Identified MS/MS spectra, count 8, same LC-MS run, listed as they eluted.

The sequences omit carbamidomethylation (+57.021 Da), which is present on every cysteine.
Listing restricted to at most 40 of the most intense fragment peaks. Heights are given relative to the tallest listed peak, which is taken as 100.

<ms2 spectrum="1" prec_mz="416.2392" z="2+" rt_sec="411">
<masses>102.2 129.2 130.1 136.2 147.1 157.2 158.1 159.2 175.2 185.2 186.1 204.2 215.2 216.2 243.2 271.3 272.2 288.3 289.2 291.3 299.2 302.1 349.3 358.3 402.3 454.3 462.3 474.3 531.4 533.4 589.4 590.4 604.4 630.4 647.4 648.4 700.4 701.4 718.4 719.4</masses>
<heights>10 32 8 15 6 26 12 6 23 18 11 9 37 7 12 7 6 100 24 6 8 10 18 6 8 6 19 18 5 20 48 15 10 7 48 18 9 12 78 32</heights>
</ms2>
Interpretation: IANALSSR
ID confidence: high, 99%
Labelled peaks: a2 or y1-18 = 157.2 | y1 = 175.2 | b2 = 185.2 | a3 = 271.3 | b3 = 299.2 | y3 = 349.3 | y4 = 462.3 | y5 = 533.4 | y6-17 = 630.4 | y6 = 647.4 | y6 isotope = 648.4 | y7-18 = 700.4 | y7-17 = 701.4 | y7 = 718.4 | y7 isotope = 719.4

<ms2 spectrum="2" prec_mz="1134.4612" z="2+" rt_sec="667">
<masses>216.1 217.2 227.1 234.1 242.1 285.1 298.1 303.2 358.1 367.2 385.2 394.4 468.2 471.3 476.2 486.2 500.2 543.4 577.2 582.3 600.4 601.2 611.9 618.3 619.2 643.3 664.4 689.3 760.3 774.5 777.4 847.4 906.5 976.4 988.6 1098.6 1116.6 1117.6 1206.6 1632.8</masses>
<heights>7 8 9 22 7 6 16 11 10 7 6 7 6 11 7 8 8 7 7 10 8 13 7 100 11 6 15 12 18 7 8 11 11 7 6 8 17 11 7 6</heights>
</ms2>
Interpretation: LQEEMESEGSNEESAPEASTN
ID confidence: fairly high, 90%
Labelled peaks: y2-18 = 216.1 | y2-17 = 217.2 | y2 = 234.1 | b2 = 242.1 | y3-18 = 303.2 | b4 = 500.2 | y6-18 = 600.4 | y6-17 = 601.2 | y6 = 618.3 | y6 isotope = 619.2 | y7 = 689.3 | b6 = 760.3 | b7 = 847.4 | b8 = 976.4 | a11 = 1206.6 | b15-18 = 1632.8

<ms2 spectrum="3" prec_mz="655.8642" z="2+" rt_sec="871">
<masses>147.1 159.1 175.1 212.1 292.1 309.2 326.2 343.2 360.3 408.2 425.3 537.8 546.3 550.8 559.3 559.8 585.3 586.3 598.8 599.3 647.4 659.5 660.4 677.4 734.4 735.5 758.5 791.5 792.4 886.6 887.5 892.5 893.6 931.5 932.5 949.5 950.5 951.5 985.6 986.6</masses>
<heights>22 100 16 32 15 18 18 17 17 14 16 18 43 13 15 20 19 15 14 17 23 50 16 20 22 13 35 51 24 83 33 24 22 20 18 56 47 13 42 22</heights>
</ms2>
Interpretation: NPNVQVIGVQSR
ID confidence: high, 99%
Labelled peaks: y1 = 175.1 | b2 = 212.1 | b3-17 = 309.2 | b3 = 326.2 | b4-17 = 408.2 | b4 = 425.3 | y5 = 546.3 | y11^2 = 598.8 | y6 = 659.5 | y6 isotope = 660.4 | y7 = 758.5 | y8 = 886.6 | y8 isotope = 887.5 | y9 = 985.6 | y9 isotope = 986.6

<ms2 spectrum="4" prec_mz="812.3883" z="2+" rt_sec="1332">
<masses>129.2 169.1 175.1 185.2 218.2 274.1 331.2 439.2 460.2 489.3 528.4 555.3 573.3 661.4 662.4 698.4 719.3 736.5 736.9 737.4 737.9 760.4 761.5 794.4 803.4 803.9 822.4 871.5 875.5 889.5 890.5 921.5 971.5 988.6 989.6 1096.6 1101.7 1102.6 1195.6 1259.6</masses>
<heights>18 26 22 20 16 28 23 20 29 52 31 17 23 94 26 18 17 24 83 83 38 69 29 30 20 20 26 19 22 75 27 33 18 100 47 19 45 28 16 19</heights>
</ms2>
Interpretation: LDSLSHDNVDYFAK
ID confidence: fairly high, 90%
Labelled peaks: y1-18 = 129.2 | y2 = 218.2 | y4 = 528.4 | y12^2 = 698.4 | precursor-18^2 = 803.4 | y8 = 971.5 | b10 = 1096.6 | y10 = 1195.6 | b11 = 1259.6

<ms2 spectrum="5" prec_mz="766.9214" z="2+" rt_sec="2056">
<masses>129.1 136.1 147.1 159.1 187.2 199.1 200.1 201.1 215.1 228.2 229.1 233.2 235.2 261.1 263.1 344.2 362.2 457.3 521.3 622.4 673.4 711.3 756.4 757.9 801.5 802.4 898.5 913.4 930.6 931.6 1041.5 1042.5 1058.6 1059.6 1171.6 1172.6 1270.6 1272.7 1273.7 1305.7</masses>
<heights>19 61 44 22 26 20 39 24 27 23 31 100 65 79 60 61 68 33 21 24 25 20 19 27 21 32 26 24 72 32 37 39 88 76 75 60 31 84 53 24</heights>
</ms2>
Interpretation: FLTIQEQANEVLK
ID confidence: high, 99%
Labelled peaks: y1-18 = 129.1 | y1 = 147.1 | a2 = 233.2 | b2 = 261.1 | b3-18 = 344.2 | b3 = 362.2 | y6 = 673.4 | precursor-18^2 = 757.9 | y7 = 801.5 | b8-18 or y8-17 = 913.4 | y8 = 930.6 | y9 = 1058.6 | y9 isotope = 1059.6 | y10 = 1171.6 | y10 isotope = 1172.6 | y11 = 1272.7

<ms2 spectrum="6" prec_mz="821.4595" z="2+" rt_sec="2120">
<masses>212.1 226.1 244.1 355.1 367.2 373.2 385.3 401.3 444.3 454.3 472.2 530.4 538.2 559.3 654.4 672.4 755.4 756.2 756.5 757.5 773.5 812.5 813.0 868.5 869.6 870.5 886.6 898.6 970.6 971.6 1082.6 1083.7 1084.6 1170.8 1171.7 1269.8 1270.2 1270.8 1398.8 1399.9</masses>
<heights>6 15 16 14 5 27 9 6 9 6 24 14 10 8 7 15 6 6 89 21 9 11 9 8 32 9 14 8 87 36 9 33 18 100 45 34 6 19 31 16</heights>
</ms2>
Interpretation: DKEVSITIPEEILR
ID confidence: high, 99%
Labelled peaks: b2-18 = 226.1 | b2 = 244.1 | b3-18 = 355.1 | b3 = 373.2 | y3 = 401.3 | a4 = 444.3 | b4-18 = 454.3 | b4 = 472.2 | y4 = 530.4 | b5 = 559.3 | b6-18 = 654.4 | b6 = 672.4 | b7-18 = 755.4 | y6 = 756.5 | y6 isotope = 757.5 | b7 = 773.5 | precursor-18^2 = 812.5 | b8-18 = 868.5 | y7 = 869.6 | y7 isotope = 870.5 | b8 = 886.6 | y8 = 970.6 | y8 isotope = 971.6 | y9 = 1083.7 | y9 isotope = 1084.6 | y10 = 1170.8 | y10 isotope = 1171.7 | y11 = 1269.8 | y12 = 1398.8 | y12 isotope = 1399.9

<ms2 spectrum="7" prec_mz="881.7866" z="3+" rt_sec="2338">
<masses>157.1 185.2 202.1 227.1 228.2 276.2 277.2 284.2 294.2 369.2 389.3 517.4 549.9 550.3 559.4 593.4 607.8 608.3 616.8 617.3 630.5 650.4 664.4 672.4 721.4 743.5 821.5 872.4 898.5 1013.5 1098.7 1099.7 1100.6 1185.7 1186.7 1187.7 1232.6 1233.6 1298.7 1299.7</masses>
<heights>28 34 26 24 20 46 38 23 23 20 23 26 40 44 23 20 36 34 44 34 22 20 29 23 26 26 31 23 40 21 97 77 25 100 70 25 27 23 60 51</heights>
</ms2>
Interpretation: NSSEQEDKVNTIISPEEILEIQK
ID confidence: fairly high, 90%
Labelled peaks: b2 = 202.1 | y4 = 517.4 | y9^2 = 549.9 | y10^2 = 593.4 | b11-18^2 = 607.8 | b11^2 = 616.8 | y5 = 630.5 | b12-18^2 = 664.4 | y6 = 743.5 | y7 = 872.4 | y9 = 1098.7 | y9 isotope = 1099.7 | y10 = 1185.7 | y10 isotope = 1186.7 | b11 = 1232.6 | b11 isotope = 1233.6 | y11 = 1298.7 | y11 isotope = 1299.7

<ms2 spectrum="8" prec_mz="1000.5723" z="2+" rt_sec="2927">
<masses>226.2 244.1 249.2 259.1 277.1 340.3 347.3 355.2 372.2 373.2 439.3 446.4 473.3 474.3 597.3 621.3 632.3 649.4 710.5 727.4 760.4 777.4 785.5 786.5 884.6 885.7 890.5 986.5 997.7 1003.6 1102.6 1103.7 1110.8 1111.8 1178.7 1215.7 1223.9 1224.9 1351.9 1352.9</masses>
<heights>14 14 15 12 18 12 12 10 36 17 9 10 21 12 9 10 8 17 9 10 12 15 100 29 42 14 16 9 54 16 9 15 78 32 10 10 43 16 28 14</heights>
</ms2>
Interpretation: YIENEQIILVPEIVSLK
ID confidence: high, 99%
Labelled peaks: a2 = 249.2 | b2-18 = 259.1 | b2 = 277.1 | y3 = 347.3 | y4 = 446.4 | a5 = 621.3 | b5-17 = 632.3 | b5 = 649.4 | b6-17 = 760.4 | b6 = 777.4 | y7 = 785.5 | y7 isotope = 786.5 | y8 = 884.6 | y8 isotope = 885.7 | b7 = 890.5 | b8-17 = 986.5 | y9 = 997.7 | b8 = 1003.6 | y10 = 1110.8 | y10 isotope = 1111.8 | b10 = 1215.7 | y11 = 1223.9 | y11 isotope = 1224.9 | y12 = 1351.9 | y12 isotope = 1352.9

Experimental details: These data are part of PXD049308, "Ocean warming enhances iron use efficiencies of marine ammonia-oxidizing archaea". Sample organism: Nitrosopumilus maritimus SCM1. Sample conditions: strain: SCM1; material: whole cells; medium: trace metal clean medium with 1 mM ammonia. The protease used was trypsin. Note that the instrument was Orbitrap Fusion. The fragment scans are low resolution (about ±0.5 m/z).